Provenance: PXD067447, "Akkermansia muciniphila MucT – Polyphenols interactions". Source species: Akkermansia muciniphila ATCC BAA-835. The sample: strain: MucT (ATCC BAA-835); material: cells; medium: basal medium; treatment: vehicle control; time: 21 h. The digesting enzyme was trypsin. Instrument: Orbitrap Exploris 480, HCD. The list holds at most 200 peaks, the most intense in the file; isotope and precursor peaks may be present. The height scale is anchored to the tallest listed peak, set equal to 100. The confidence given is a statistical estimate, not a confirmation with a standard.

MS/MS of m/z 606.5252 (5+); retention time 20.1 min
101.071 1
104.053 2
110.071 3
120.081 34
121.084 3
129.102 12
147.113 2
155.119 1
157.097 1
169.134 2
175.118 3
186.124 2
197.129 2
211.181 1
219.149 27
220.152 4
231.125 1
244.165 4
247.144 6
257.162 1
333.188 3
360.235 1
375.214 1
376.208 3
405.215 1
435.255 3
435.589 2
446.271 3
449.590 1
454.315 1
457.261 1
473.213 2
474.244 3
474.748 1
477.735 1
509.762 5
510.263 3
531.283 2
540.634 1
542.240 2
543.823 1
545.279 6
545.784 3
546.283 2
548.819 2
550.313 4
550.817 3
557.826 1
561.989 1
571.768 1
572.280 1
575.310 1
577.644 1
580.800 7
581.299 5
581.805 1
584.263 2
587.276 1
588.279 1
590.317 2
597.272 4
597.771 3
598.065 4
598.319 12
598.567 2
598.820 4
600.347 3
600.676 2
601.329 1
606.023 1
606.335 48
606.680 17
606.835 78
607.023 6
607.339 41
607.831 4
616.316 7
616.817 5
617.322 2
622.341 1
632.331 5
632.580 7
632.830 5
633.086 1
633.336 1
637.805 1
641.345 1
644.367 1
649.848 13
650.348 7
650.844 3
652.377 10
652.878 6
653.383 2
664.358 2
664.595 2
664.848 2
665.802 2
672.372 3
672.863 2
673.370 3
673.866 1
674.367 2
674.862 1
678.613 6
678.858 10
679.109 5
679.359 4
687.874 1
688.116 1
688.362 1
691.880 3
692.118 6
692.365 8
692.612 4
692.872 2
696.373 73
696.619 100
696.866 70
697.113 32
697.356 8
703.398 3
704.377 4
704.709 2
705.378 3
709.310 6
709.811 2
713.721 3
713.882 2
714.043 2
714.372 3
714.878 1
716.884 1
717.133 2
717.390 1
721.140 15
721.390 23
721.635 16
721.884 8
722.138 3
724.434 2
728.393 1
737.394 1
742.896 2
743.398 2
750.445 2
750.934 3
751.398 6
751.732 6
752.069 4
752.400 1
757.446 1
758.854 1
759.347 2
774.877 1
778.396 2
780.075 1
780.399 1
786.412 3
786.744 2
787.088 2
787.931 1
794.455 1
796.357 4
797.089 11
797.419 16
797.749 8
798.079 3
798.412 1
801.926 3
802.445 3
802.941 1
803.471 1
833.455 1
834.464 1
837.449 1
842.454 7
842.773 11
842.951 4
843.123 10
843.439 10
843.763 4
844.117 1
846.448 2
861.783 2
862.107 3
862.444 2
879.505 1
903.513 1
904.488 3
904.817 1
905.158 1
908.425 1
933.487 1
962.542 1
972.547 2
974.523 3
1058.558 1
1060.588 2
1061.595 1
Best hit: FVAGKHHLLRADQEQPLRMEPELASR
Chance of being right: 0.90
Modifications: none | Formula: C132H214N42O38S | Calculated mass: 3027.5825 Da | Mass error: +2.3 ppm | Backbone bonds with an ion: 14 of 25
Labelled peaks:
- immonium F, 120.081
- a2, 219.149
- y20(3+) iso1, 797.419
- y11(2+), 649.848
- y20(3+), 797.089
- y21(3+), 842.773
- y20(3+) iso2, 797.749
- y11(2+) iso1, 650.348
- b2, 247.144
- y19(3+) iso1, 751.732
- y19(3+), 751.398
- y19(3+) iso2, 752.069
- a2 iso1, 220.152
- y20(3+) iso3, 798.079
- immonium H, 110.071
- y4, 446.271
- y6, 672.372
- b20(3+), 786.412
- y23(3+), 904.488
- y3, 333.188
- immonium F iso1, 121.084
- y11(2+) iso2, 650.844
- y1, 175.118
- b14(2+), 801.926
- y12(2+), 713.882
- immonium M, 104.053
- b22(3+), 861.783
- b20(3+) iso1, 786.744
- y13(2+), 778.396
- y19(3+) iso3, 752.400
- LLRA internal, 454.315
- AGK internal, 257.162
- immonium Q, 101.071
- y10(2+), 601.329
- y11-NH3(2+), 641.345
- b6-H2O, 622.341
- b13-H2O(2+), 728.393
- b13(2+), 737.394
- b15(3+), 577.644
- y5, 575.310
- y23(3+) iso2, 905.158
- y23(3+) iso1, 904.817